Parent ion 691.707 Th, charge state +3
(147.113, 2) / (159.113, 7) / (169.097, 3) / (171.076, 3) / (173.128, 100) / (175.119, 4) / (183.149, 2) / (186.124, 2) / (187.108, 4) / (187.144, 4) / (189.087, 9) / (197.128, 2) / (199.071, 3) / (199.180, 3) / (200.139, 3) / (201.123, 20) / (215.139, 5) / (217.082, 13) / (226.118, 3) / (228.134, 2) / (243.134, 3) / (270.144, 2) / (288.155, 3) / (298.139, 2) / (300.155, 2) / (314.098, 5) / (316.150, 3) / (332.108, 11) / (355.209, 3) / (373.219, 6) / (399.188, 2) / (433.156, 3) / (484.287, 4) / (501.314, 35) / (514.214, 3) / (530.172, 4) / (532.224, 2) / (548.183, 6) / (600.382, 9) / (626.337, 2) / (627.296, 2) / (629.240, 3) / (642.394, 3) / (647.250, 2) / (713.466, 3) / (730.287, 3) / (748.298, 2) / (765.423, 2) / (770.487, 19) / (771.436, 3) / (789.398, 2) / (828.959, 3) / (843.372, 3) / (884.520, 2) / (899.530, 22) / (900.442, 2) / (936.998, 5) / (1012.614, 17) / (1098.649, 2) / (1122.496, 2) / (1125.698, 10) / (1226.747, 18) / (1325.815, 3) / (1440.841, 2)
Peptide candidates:
* SISEDTDVTLIEGLVPTRK (near certain)
Modifications: none
Molecular formula: C89H153N23O33
Calculated mass: 2072.1001 Da
Bonds covered: 15 of 18
Protein: Phosphate acetyltransferase (pta, B6EI60)
Residues: 96-114
Organism: Aliivibrio salmonicida
Residues whose order the peaks leave open: S1-I2, P16-R18
Annotation:
(147.113, 2) = y1 / (159.113, 7) = unassigned / (169.097, 3) = unassigned / (171.076, 3) = unassigned / (173.128, 100) = a2 / (175.119, 4) = unassigned / (183.149, 2) = unassigned / (186.124, 2) = unassigned / (187.108, 4) = unassigned / (187.144, 4) = internal TL-CO / (189.087, 9) = internal SE-CO / (197.128, 2) = internal VP / (199.071, 3) = internal SE-H2O / (199.180, 3) = unassigned / (200.139, 3) = unassigned / (201.123, 20) = b2 / (215.139, 5) = internal TL / (217.082, 13) = internal SE / (226.118, 3) = unassigned / (228.134, 2) = unassigned / (243.134, 3) = internal IE / (270.144, 2) = b3-H2O / (288.155, 3) = b3 / (298.139, 2) = internal TDV-H2O / (300.155, 2) = internal IEG / (314.098, 5) = internal SED-H2O / (316.150, 3) = internal TDV / (332.108, 11) = internal SED / (355.209, 3) = internal PTR / (373.219, 6) = unassigned / (399.188, 2) = b4-H2O / (433.156, 3) = internal SEDT / (484.287, 4) = y4-NH3 / (501.314, 35) = y4 / (514.214, 3) = b5-H2O / (530.172, 4) = unassigned / (532.224, 2) = b5 / (548.183, 6) = unassigned / (600.382, 9) = y5 / (626.337, 2) = unassigned / (627.296, 2) = unassigned / (629.240, 3) = unassigned / (642.394, 3) = unassigned / (647.250, 2) = unassigned / (713.466, 3) = y6 / (730.287, 3) = b7-H2O / (748.298, 2) = b7 / (765.423, 2) = unassigned / (770.487, 19) = y7 / (771.436, 3) = unassigned / (789.398, 2) = unassigned / (828.959, 3) = y15(2+) / (843.372, 3) = unassigned / (884.520, 2) = unassigned / (899.530, 22) = y8 / (900.442, 2) = unassigned / (936.998, 5) = y17(2+) / (1012.614, 17) = y9 / (1098.649, 2) = unassigned / (1122.496, 2) = unassigned / (1125.698, 10) = y10 / (1226.747, 18) = y11 / (1325.815, 3) = y12 / (1440.841, 2) = y13

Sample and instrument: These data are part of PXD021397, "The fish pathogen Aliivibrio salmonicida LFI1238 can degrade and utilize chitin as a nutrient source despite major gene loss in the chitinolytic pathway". Source organism: Aliivibrio salmonicida LFI1238. Conditions of this sample: strain: LFI1238; medium: minimal medium with 1% beta-chitin as sole carbon source; time: mid-exponential phase. Protease used: trypsin. The spectra come from Q Exactive, and fragmentation was by HCD.